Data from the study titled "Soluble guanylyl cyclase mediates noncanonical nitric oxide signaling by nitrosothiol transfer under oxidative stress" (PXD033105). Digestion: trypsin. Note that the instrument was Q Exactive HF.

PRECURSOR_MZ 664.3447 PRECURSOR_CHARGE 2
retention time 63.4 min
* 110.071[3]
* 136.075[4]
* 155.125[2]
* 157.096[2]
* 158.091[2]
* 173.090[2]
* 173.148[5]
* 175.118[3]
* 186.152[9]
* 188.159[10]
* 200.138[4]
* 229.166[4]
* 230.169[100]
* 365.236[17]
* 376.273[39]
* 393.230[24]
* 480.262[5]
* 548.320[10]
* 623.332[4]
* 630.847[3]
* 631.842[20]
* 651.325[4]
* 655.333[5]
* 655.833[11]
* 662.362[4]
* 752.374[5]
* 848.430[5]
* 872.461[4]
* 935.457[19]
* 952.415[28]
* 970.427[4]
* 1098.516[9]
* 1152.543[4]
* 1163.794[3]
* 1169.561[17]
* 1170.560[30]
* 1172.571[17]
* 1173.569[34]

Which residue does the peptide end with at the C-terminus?
Lysine, i.e. K.

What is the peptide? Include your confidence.
[TMT6plex]-YSGNEGDK[TMT6plex], firm

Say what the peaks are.
136.075  immonium Y
230.169  tag ion
365.236  a1
376.273  y1
393.230  b1
480.262  b2
548.320  y3
623.332  a4
651.325  b4
655.333  prec-H2O(2+)
655.833  prec-NH3(2+)
848.430  y6
935.457  y7
952.415  b7

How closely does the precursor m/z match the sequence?
Taking 664.3483 as the calculated m/z, the error equals -5.5 ppm.

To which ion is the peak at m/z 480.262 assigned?
For m/z 480.262, the assignment is b2: the first 2 residues (YS), charge 1+.

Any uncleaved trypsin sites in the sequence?
No missed sites.